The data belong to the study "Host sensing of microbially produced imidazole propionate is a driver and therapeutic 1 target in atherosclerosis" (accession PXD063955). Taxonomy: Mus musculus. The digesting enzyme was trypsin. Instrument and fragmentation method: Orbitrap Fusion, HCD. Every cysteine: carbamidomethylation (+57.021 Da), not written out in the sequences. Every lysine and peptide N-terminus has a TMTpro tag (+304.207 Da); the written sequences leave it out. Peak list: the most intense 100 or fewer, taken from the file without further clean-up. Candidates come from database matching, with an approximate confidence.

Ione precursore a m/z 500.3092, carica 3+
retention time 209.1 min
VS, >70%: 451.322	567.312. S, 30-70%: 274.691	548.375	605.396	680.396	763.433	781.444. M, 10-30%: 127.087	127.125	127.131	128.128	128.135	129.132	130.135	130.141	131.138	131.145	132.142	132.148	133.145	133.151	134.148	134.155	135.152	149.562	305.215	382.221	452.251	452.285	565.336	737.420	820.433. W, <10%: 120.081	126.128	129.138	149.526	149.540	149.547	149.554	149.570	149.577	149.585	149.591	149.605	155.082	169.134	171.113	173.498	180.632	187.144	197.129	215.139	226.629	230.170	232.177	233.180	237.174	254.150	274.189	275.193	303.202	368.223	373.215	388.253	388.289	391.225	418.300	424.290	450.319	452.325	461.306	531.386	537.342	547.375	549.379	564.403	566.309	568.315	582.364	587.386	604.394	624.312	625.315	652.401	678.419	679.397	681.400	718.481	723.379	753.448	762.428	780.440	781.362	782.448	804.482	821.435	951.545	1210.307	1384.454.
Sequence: FDITIGPK, secure
Modifications: only the fixed ones; Calculated monoisotopic mass: 1497.9052 Da; Mass error: +0.4 ppm; From protein: AP-3 complex subunit mu-1 (Ap3m1, Q9JKC8); Position in protein: 291-298; Species: Mus musculus; Order taken from the database: none
Explained peaks: {"120.081": "imm. F", "126.128": "tag reporter", "127.087": "int. GP-CO", "127.125": "tag reporter", "127.131": "tag reporter", "128.128": "tag reporter", "128.135": "tag reporter", "129.132": "tag reporter", "129.138": "tag reporter", "130.135": "tag reporter", "130.141": "tag reporter", "131.138": "tag reporter", "131.145": "tag reporter", "132.142": "tag reporter", "132.148": "tag reporter", "133.145": "tag reporter", "133.151": "tag reporter", "134.148": "tag reporter", "134.155": "tag reporter", "135.152": "tag reporter", "155.082": "int. GP", "171.113": "int. IG", "187.144": "int. IT-CO", "197.129": "int. IT-H2O", "215.139": "int. IT", "274.691": "y2++", "275.193": "y2++ iso1", "303.202": "y3++", "305.215": "whole tag", "424.290": "a1", "451.322": "y1", "452.285": "b1", "452.325": "y1 iso1", "548.375": "y2", "549.379": "y2 iso1", "567.312": "b2", "568.315": "b2 iso1", "587.386": "y3-H2O", "605.396": "y3", "652.401": "a3", "680.396": "b3", "681.400": "b3 iso1", "718.481": "y4", "753.448": "a4", "763.433": "b4-H2O", "781.444": "b4", "782.448": "b4 iso1", "951.545": "b6"}